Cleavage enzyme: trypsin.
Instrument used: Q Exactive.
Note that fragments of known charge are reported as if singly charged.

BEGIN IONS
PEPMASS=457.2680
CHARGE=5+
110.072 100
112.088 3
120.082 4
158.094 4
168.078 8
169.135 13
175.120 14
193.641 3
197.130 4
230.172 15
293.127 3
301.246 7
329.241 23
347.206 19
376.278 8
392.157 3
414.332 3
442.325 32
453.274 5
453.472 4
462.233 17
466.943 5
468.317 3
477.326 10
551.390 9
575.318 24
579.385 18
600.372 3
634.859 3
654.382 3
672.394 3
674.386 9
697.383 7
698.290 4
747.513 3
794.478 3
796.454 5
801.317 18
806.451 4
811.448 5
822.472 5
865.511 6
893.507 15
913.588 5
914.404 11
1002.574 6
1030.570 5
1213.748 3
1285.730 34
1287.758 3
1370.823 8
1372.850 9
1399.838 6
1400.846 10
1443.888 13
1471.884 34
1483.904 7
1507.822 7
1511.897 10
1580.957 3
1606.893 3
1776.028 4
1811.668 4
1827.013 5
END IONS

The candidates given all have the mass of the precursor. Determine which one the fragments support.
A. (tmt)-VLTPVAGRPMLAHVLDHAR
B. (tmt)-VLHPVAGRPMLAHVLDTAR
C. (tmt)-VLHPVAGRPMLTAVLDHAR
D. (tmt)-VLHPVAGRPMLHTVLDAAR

Best fit: B

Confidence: very high, 99%
Fragment ions:
110.072 → H immonium
1471.884 → b12
442.325 → b2
575.318 → y5
329.241 → b1
347.206 → y3
579.385 → b3
462.233 → y4
230.172 → intact tag
175.120 → y1
169.135 → int(PV-CO)
1443.888 → a12
1400.846 → b11
674.386 → y6
551.390 → a3
1372.850 → a11
301.246 → a1
1507.822 → y14
811.448 → y7
158.094 → y1-NH3
197.130 → int(PV)
1606.893 → y15
1287.758 → b10
112.088 → R-NH3 immonium
414.332 → a2